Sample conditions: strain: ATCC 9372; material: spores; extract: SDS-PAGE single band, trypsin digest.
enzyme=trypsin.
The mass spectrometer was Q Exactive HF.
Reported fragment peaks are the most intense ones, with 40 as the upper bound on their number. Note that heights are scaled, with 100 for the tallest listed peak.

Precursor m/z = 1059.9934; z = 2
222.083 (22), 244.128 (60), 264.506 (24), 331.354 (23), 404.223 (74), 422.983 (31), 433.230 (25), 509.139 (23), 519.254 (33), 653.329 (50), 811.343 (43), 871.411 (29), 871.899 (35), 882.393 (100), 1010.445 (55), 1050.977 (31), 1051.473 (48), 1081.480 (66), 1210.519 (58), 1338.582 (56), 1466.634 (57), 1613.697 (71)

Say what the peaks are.
  404.22 y3
  519.25 y4
  811.34 y6
  882.39 y7
  1010.45 y8
  1081.48 y9
  1210.52 y10
  1338.58 y11
  1466.63 y12
  1613.70 y13
  871.41 y14²⁺
  653.33 b5
  1050.98 precursor-H2O²⁺
  1051.47 precursor-NH3²⁺
  244.13 int DK

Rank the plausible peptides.
VYDKFQQEAQAEYDQTR
P(correct): 0.99

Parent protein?
Peptide chain release factor 1 (prfA, A0ABM5M258), residues 276 to 292.

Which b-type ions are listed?
b5.